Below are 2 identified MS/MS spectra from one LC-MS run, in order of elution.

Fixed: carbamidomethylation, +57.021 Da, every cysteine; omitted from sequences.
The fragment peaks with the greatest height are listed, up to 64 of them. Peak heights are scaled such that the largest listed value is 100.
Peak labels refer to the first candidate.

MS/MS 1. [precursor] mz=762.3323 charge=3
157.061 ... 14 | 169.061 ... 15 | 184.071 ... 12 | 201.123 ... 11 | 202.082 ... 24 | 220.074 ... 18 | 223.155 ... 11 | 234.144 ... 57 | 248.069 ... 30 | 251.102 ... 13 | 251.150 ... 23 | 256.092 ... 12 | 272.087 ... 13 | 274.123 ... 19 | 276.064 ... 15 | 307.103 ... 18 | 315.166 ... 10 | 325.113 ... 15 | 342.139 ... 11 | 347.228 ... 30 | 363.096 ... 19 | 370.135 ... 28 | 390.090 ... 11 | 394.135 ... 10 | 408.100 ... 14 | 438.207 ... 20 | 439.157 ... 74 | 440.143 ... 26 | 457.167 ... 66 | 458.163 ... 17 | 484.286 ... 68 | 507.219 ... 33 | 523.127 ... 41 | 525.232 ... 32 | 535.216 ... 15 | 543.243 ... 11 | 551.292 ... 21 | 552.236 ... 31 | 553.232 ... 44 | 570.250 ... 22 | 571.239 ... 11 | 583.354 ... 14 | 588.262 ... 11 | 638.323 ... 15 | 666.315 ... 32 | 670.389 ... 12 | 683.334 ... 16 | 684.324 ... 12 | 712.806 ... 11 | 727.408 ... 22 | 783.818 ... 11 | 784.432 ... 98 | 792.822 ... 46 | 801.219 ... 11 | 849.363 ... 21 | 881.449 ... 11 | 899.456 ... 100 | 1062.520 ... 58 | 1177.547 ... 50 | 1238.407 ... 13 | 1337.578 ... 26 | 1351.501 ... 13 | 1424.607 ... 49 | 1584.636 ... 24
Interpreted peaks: y2 +SK = 234.144, y3 +I = 347.228, y4 +H = 484.286, y5 +V = 583.354, y6 +S = 670.389, y7 +G = 727.408, y8 +G = 784.432, y9 +D = 899.456, y10 +Y = 1062.520, y11 +D = 1177.547, y12 +C = 1337.578, y13 +S = 1424.607, y13^2 = 712.806, y14 +C = 1584.636, y14^2 = 792.822, y15^2 +I = 849.363, b6 = 588.262, y9-H2O = 881.449, y14-H2O^2 = 783.818, b2-H2O = 169.061, b3-H2O = 256.092, b4-H2O = 370.135, b5-H2O = 457.167, b6-H2O = 570.250, b6-NH3 = 571.239, b7-H2O = 683.334, b7-NH3 = 684.324, internal-SN-H2O = 184.071, internal-SL = 201.123, internal-SN = 202.082, internal-CS-CO = 220.074, internal-HI-CO = 223.155, internal-CS = 248.069, internal-HI = 251.150, internal-IC = 274.123, internal-CD = 276.064, internal-NSL = 315.166, internal-SCD = 363.096, internal-CSC-H2O = 390.090, internal-CSC = 408.100, internal-CSCD = 523.127
Likeliest peptide: EGSNSLICSCDYDGGSVHISK (0.99)

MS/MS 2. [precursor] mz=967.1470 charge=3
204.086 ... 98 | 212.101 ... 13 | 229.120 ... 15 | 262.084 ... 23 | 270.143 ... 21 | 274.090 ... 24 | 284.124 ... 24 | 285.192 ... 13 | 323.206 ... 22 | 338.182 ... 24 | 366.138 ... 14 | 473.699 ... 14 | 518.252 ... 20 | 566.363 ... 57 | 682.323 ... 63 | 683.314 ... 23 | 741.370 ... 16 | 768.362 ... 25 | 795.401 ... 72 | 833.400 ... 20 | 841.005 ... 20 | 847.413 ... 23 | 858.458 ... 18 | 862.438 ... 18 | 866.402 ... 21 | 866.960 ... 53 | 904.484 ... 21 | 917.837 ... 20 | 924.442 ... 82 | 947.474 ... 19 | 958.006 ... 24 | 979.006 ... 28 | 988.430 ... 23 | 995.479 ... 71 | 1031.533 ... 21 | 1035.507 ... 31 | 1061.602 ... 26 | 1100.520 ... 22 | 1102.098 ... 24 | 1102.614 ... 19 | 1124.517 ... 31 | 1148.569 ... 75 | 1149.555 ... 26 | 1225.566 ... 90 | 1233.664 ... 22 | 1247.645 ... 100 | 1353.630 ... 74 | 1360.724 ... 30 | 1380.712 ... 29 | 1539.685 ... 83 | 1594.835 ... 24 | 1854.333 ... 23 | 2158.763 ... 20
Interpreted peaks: y6 = 682.323, y7 +I = 795.401, y8 +E = 924.442, y9 +A = 995.479, y10 +E = 1124.517, y11 +T = 1225.566, y13 +GA = 1353.630, y15 +GE = 1539.685, b7 = 847.413, b9 +ST = 1035.507, b9^2 = 518.252, b10 +L = 1148.569, b11 +V = 1247.645, b12 +L = 1360.724
Likeliest peptide: IMDRMTVSTLVLGEGATEAEISMTSTR (0.90)

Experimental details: Source species: Homo sapiens. Sample details: material: urine; method: MStern blot, Q Exactive, 75 min gradient, DDA. Enzymatic digestion was performed using trypsin. Precursor fragmentation: HCD.